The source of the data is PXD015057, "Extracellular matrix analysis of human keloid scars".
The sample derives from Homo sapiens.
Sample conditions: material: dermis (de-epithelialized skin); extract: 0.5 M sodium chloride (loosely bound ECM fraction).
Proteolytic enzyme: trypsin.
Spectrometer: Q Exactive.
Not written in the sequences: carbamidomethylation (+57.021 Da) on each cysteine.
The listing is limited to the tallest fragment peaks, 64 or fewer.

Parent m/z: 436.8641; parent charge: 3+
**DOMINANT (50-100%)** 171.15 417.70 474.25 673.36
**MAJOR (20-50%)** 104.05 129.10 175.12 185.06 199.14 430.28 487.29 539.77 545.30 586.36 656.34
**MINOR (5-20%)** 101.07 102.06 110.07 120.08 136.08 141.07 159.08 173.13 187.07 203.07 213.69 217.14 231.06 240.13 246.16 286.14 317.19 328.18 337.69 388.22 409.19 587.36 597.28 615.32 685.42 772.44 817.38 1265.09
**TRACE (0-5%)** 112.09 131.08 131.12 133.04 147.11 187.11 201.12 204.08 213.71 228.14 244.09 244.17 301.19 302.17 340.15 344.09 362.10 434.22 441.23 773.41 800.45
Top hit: DDMLCAGNTRR, probability 0.99
Modifications: only the fixed ones; Elemental formula: C49H85N19O19S2; Monoisotopic mass: 1307.5711 Da; Precursor mass error: -0.4 ppm; Matched intensity: 33%; Cleavages seen: 7 of 10; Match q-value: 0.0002; Neutral mass: 1307.570 Da
Peaks accounted for:
104.05 imm(M)
112.09 imm(R-NH3)
133.04 imm(C(cam))
175.12 y1
203.07 a2
231.06 b2
302.17 y5^2+
337.69 y6^2+
344.09 b3-H2O
362.10 b3
409.19 y7-NH3^2+
417.70 y7^2+
474.25 y8^2+
539.77 y9^2+
597.28 y10^2+
817.38 y7-NH3